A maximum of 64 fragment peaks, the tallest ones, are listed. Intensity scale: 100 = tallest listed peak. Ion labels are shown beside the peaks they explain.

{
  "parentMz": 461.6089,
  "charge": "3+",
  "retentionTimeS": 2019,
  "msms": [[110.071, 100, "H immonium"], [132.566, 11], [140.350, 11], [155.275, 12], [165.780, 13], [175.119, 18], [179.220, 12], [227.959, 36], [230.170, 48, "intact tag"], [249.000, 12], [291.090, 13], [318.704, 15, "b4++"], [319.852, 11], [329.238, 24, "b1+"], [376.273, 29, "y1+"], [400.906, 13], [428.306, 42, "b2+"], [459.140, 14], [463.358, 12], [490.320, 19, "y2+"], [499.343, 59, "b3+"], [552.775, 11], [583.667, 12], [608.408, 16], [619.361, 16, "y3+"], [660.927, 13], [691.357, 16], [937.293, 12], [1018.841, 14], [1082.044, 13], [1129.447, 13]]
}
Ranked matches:
#1 [TMT6plex]-VVAHQENK[TMT6plex], probability 99%
Modified residues: a TMT 6/10/11-plex tag on the N-terminus and a TMT 6/10/11-plex tag on K8
Precursor mass error: -2.5 ppm
Cleavages seen: 7 of 7
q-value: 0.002
Observed mass: 1381.805 Da
Stretches of unproven order: none

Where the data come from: Organism(s): Drosophila melanogaster. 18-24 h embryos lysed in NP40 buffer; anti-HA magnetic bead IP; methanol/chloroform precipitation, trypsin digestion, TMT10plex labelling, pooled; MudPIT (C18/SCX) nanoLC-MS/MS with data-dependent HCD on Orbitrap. The sample: material: embryos; time: 18-24 h after egg laying; extract: anti-HA immunoprecipitation; mixed conditions: BRWD3-HA IP and Oregon-R control IP, 3 replicates each. For digestion, trypsin was used. Fragment spectra were generated by HCD and measured on Orbitrap Fusion.